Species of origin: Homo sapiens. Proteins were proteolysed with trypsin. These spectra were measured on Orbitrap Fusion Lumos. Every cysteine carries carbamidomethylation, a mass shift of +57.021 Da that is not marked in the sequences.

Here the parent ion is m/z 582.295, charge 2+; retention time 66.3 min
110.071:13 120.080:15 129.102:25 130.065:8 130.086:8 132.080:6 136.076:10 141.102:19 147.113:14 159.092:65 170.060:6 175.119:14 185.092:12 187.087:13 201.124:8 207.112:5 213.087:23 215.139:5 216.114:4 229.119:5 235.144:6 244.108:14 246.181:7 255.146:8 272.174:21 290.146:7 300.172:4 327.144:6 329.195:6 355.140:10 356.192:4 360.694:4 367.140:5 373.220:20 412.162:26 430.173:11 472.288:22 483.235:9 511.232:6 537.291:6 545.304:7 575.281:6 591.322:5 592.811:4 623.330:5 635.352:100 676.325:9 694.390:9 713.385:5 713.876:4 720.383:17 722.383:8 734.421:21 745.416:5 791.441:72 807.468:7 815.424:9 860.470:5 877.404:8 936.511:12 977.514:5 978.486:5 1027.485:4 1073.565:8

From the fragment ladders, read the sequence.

The uncharged mass of the precursor at m/z 582.295 (2+) is 1162.575 Da.

We read the y series from the C-terminus, starting from water plus a proton (19.018):
y1 175.119: +156.101 = R
y2 272.174: +97.055 = P
y3 373.220: +101.046 = T
y4 472.288: +99.068 = V
y5 635.352: +163.064 = Y
y6 734.421: +99.069 = V
y7 791.441: +57.020 = G
y8 977.514: +186.073 = W
Whole peptide (MH+) minus the last y ion: 186.07 = possibly W, or A + D, or E + G (order not shown)

Partial sequence: <gap 186.07>WGVYVTPR.

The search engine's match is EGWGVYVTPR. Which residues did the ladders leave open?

The gap of 186.07 is EG, calculated 186.064.
Peptide mass: 1162.577 Da (calculated).

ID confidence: very strong
Identified fragments: {"y1 +R": 175.119, "y2 +P": 272.174, "y3 +T": 373.220, "y4 +V": 472.288, "y5 +Y": 635.352, "y6 +V": 734.421, "y7 +G": 791.441, "y8 +W": 977.514, "b4": 430.173, "y2-NH3": 255.146, "y3-NH3": 356.192, "b3-H2O": 355.140, "b4-H2O": 412.162, "b5-H2O": 511.232, "VT internal": 201.124, "GW-CO internal": 216.114, "GW internal": 244.108, "Y immonium": 136.076, "W immonium": 159.092}